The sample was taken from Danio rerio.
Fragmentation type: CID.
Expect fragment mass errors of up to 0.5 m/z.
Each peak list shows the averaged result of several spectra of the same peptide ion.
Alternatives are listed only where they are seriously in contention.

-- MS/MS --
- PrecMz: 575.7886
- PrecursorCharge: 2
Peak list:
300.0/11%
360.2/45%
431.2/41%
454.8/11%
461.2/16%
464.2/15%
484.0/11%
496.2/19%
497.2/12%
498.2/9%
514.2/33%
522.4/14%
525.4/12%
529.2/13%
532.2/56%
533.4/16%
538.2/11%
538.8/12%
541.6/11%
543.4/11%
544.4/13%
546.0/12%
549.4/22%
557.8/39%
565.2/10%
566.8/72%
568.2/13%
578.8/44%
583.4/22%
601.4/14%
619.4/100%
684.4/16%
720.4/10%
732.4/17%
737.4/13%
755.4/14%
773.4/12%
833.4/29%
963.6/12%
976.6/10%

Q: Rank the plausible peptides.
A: TSETLSTAGQR
Est. probability: 99%

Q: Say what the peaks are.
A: 360.2 (y3), 431.2 (y4), 514.2 (b5-H2O), 525.4 (y10++), 532.2 (y5 or b5), 566.8 (parent-H2O++), 619.4 (y6), 720.4 (b7), 732.4 (y7), 773.4 (b8-H2O), 833.4 (y8)

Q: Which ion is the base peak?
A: At m/z 619.4: y6, corresponding to the last 6 residues (STAGQR), charge 1+.

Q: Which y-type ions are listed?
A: y3, y4, y6, y7, y8 and y10.